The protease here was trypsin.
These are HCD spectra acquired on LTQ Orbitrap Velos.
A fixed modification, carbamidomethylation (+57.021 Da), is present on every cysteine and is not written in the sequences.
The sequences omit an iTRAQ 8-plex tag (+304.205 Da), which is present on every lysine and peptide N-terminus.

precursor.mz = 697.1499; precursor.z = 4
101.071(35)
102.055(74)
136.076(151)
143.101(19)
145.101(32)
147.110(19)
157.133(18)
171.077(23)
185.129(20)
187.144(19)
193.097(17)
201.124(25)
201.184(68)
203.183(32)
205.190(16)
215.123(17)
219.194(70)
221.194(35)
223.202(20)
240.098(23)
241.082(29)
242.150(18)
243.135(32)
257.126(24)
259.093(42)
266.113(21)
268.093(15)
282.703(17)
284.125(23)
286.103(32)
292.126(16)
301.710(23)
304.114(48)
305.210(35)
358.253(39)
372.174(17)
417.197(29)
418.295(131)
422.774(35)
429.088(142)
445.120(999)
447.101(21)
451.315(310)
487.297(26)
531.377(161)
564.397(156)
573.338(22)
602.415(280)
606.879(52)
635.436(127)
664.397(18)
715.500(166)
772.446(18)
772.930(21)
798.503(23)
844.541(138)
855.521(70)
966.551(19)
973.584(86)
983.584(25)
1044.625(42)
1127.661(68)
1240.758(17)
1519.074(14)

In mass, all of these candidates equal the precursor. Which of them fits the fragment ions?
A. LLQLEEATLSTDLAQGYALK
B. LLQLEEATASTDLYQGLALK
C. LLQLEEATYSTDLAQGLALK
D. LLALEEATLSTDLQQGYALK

Candidate D. Matching b and y ions: 9 for A, 6 for B, 6 for C and 14 for D.

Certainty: 0.99
Assignments: 101.071: Q immonium, 102.055: E immonium, 136.076: Y immonium, 157.133: int(LA-CO), 185.129: int(LA), 201.124: int(LS), 241.082: int(EE-H2O), 242.150: int(LQ), 243.135: int(LE), 257.126: int(QQ), 259.093: int(EE), 282.703: y2^2, 286.103: int(STD-H2O), 292.126: int(GYA), 304.114: int(STD), 305.210: whole tag, 372.174: int(LEE), 417.197: int(LSTD), 418.295: b1, 451.315: y1, 531.377: b2, 564.397: y2, 602.415: b3, 635.436: y3, 715.500: b4, 798.503: y4, 844.541: b5, 855.521: y5, 966.551: y6-NH3, 973.584: b6, 983.584: y6, 1044.625: b7, 1127.661: b8-H2O